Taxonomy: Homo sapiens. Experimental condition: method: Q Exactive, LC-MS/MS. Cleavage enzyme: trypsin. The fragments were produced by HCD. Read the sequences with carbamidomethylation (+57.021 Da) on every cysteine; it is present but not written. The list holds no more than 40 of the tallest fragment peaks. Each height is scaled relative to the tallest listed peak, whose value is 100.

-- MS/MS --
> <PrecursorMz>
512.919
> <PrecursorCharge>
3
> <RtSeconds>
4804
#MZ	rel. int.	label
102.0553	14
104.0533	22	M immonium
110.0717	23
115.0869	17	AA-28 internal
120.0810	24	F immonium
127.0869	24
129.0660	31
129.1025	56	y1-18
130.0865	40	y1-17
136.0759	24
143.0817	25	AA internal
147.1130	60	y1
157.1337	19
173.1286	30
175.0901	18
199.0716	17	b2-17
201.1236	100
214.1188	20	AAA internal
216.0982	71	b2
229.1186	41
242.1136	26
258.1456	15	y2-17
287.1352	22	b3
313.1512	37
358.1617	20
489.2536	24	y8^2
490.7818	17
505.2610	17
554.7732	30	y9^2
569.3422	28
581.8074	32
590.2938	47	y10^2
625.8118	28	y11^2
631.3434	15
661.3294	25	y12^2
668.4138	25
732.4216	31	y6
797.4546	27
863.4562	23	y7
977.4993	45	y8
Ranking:
1) TNAAAMNMGRPFQK [near certain, 99%]
Chemical formula: C64H105N21O19S2
Intensity explained: 53%
Bonds covered: 8 of 13
Protein match: La-related protein 4 (LARP4, Q71RC2)
Protein positions: 359-372
Species: Homo sapiens
Observed mass: 1535.735 Da
Order taken from the database: T1-N2, G9-Q13